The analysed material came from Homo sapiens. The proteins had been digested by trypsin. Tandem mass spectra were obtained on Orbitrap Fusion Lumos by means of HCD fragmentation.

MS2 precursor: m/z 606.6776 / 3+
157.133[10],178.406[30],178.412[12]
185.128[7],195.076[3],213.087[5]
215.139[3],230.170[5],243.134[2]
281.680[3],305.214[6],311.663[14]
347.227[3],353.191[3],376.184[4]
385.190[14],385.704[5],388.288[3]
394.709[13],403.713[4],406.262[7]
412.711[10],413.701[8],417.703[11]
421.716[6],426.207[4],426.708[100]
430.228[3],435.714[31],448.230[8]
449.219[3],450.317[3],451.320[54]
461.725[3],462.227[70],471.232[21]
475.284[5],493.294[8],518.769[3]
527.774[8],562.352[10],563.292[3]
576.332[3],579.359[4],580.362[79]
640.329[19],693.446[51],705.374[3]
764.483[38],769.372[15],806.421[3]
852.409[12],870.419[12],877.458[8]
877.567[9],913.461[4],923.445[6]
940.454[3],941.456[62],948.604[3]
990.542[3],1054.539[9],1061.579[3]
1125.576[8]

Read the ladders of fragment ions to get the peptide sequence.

Taking the precursor at m/z 606.6776 with its charge of 3+, we get a neutral mass of 1817.011 Da.

y ladder (C-terminus first), start = water + proton (19.018):
y1 451.320: +432.302 = K(+304.21)
y2 580.362: +129.042 = E
y3 693.446: +113.084 = L/I
y4 764.483: +71.037 = A
y5 877.567: +113.084 = L/I
y6 948.604: +71.037 = A
From: last y ion; to: whole peptide (MH+); difference: 869.41 = a stretch that the mass alone does not identify

b ladder, starting at 1.007 for a proton, read from the N-terminus:
b1 406.262: +405.255 = T with the terminal +304.21
b2 493.294: +87.032 = S
b3 640.329: +147.035 = M(+15.99)
b4 769.372: +129.043 = E
b5 870.419: +101.047 = T
b6 941.456: +71.037 = A
b7 1054.539: +113.083 = L/I
b8 1125.576: +71.037 = A
Difference between MH+ less water and the last b ion: 674.43 = a stretch that the mass alone does not identify

The peptide matched here is [TMTpro]-TSM[Oxidation]ETALALEK[TMTpro]; its mass is calculated as 1817.010 Da. These steps cannot tell L from I.

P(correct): 0.99
Assignments: y1+ +K[TMTpro] at 451.320; y2+ +E at 580.362; y3+ +L at 693.446; y3++ at 347.227; y4+ +A at 764.483; y5+ +L at 877.567; y6+ +A at 948.604; b1+ +[TMTpro]-T at 406.262; b2+ +S at 493.294; b3+ +M[Oxidation] at 640.329; b4+ +E at 769.372; b5+ +T at 870.419; b6+ +A at 941.456; b7+ +L at 1054.539; b8+ +A at 1125.576; y2-H2O+ at 562.352; y2-H2O++ at 281.680; b2-H2O+ at 475.284; b3-CH4SO+ at 576.332; b4-CH4SO+ at 705.374; b5-CH4SO+ at 806.421; b5-H2O+ at 852.409; b6-CH4SO+ at 877.458; b6-H2O+ at 923.445; b7-CH4SO+ at 990.542; b8-CH4SO+ at 1061.579; a6+ at 913.461; int(AL-CO) at 157.133; int(AL) at 185.128; int(LE-CO) at 215.139; int(LE) at 243.134; cleaved tag at 305.214